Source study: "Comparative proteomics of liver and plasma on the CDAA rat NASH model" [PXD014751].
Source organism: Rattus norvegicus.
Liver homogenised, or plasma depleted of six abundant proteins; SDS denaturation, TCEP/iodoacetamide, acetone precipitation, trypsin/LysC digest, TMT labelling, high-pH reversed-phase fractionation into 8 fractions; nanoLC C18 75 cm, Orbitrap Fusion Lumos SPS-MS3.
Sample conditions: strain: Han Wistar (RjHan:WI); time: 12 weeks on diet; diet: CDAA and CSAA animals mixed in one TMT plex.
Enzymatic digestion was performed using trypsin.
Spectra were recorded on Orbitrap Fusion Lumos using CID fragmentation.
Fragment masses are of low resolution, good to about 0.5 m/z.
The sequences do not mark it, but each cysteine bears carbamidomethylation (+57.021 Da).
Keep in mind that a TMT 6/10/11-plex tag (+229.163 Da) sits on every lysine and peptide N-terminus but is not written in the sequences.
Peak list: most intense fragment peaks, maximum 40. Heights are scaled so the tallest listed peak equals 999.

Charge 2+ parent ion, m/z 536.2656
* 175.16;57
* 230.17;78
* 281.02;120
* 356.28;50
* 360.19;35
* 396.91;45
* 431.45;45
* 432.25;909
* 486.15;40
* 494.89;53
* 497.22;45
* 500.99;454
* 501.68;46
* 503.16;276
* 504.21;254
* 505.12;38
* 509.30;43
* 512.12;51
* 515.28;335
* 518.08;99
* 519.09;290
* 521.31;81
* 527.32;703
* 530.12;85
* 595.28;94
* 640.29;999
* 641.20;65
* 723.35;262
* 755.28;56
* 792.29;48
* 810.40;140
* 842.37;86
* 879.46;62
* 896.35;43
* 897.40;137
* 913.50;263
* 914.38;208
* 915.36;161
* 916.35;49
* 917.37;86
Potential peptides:
  SDYQSSR (prob. 0.99)
Modified residues: only the fixed ones; Precursor error: -2.7 ppm; Intensity explained: 52%; Backbone bonds with an ion: 6 of 6; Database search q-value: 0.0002; Order taken from the database: none
Annotation: y1 175.16, y5 640.29, y6 755.28, b2 432.25, b3 595.28, b4 723.35, b5 810.40, b6 897.40, y4-H2O 2+ 230.17, b5-H2O 792.29, b6-H2O 879.46, p-H2O 2+ 527.32, y5 iso1 641.20